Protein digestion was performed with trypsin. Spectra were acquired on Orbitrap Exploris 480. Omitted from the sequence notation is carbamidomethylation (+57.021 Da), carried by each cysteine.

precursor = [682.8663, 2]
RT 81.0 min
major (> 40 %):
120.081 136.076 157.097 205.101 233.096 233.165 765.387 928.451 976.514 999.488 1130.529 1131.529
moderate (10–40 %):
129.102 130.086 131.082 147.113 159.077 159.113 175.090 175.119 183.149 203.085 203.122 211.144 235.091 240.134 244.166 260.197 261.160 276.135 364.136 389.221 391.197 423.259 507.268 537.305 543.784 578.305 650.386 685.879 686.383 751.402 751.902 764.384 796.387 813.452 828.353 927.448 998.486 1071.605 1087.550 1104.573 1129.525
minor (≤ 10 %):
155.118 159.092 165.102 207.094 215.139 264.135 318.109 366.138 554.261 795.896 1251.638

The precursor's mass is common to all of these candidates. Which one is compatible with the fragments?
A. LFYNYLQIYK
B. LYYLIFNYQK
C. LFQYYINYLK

C: LFQYYINYLK. Counting the matched b and y ions gives 5 for A, 3 for B and 11 for C.

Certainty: very high
Ions assigned: 120.081 = imm F, 129.102 = y1-H2O, 130.086 = y1-NH3, 136.076 = imm Y, 147.113 = y1, 233.165 = a2, 260.197 = y2, 261.160 = b2, 389.221 = b3, 391.197 = int(YIN), 423.259 = y3, 537.305 = y4, 554.261 = int(YYIN), 650.386 = y5, 813.452 = y6, 976.514 = y7, 1087.550 = y8-NH3, 1104.573 = y8, 1251.638 = y9
Apparently also in the isolation window: TMMAYWANFAR [z=2] - 175.119 = y1, 233.096 = b2, 364.136 = b3, 507.268 = y4, 578.305 = y5, 764.384 = y6, 927.448 = y7, 998.486 = y8, 1129.525 = y9